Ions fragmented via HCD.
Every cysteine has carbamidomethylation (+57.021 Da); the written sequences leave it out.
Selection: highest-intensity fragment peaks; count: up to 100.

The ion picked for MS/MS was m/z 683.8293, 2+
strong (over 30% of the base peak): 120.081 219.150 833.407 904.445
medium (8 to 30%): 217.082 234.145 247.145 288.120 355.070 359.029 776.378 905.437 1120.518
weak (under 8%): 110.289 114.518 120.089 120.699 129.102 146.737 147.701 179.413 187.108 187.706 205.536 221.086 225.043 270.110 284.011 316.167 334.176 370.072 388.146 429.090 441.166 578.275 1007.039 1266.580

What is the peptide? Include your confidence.
FVSEAGPTGTGESK (confidence 0.99)

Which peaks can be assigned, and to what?
| m/z | ion |
|---|---|
| 120.081 | imm F |
| 129.102 | y1-H2O |
| 187.108 | int. VS |
| 217.082 | int. SE |
| 219.150 | a2 |
| 234.145 | y2 |
| 247.145 | b2 |
| 270.110 | int. SEA-H2O |
| 288.120 | int. SEA |
| 316.167 | b3-H2O |
| 334.176 | b3 |
| 578.275 | y6 |
| 776.378 | y8 |
| 833.407 | y9 |
| 904.445 | y10 |
| 1120.518 | y12 |

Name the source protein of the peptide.
Transthyretin (TTR, P02766), residues 16 to 29.

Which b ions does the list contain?
b2 and b3.

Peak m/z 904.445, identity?
You are looking at y10 at m/z 904.445, which corresponds to the last 10 residues (AGPTGTGESK), charge 1+.